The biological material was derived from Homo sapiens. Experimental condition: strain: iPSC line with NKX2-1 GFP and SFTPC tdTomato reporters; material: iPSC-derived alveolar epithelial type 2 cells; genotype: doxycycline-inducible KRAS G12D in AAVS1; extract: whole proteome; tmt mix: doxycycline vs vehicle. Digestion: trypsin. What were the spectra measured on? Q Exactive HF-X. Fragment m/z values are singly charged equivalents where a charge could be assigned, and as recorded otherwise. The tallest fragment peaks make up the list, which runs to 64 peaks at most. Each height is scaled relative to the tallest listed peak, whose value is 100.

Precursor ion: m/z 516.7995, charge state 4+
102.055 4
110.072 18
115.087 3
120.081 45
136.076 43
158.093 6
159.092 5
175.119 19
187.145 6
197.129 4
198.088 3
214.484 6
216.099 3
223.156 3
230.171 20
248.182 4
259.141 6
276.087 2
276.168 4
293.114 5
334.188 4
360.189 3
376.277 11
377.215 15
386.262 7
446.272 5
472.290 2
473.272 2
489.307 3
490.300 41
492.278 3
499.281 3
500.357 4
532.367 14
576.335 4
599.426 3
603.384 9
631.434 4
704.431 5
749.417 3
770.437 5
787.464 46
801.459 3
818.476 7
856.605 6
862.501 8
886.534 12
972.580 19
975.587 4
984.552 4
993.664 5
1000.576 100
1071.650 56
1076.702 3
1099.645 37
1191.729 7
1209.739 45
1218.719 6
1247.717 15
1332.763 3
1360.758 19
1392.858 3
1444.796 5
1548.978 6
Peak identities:
1000.576: b7
1071.650: a8
787.464: b5
120.081: imm. F
490.300: y4
1099.645: b8
230.171: tag ion
175.119: y1
1360.758: b10
972.580: a7
377.215: y3
886.534: b6
603.384: y5
818.476: y7
158.093: y1-NH3
259.141: y2-NH3
704.431: y6
770.437: b5-NH3
276.168: y2
1332.763: a10
360.189: y3-NH3
216.099: int NT
198.088: int NT-H2O
492.278: b7-NH3(2+)
473.272: y4-NH3
472.290: y4-H2O
Peptide: RK[TMT6plex]GTDVNVFNTILTTR - 99%
Modifications: a TMT 6/10/11-plex tag on K2
Monoisotopic mass: 2063.1690 Da
Error: -0.1 ppm
Cleavages seen: 11 of 15
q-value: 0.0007
Taxon: Homo sapiens
Measured neutral mass: 2063.169 Da
Residues the ladder does not order: R1-D5